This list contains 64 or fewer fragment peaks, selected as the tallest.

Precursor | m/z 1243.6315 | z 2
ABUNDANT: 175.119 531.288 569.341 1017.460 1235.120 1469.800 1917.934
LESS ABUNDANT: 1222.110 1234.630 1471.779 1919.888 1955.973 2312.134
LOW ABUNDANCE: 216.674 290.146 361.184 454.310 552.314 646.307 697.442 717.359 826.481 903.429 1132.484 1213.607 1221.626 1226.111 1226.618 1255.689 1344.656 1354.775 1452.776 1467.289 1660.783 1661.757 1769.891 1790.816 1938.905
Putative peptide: RVVVDKENTTIVDGGGEADAVADR (99%)
PTMs: none; Precursor error: +3.1 ppm; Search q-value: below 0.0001; Protein match: Chaperonin GroEL 1 (groEL1, Q0RRL9); Taxon: Frankia alni
Peak annotations: 175.12 y1; 290.15 y2; 361.18 y3; 454.31 b4; 531.29 y5; 552.31 b5-17; 569.34 b5; 646.31 y6; 697.44 b6; 717.36 y7; 826.48 b7; 903.43 y9; 1017.46 y11; 1132.48 y12; 1234.63 p-18^2; 1235.12 p-17^2; 1255.69 b11; 1344.66 y14; 1354.78 b12; 1452.78 b13-17; 1469.80 b13; 1660.78 y17; 1769.89 b17; 1917.93 y19; 1955.97 b19; 2312.13 b23

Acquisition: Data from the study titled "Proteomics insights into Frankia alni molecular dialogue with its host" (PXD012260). The material is from Frankia alni ACN14a. Conditions of this sample: strain: ACN14a. Digestion: trypsin. Spectrometer: Q Exactive.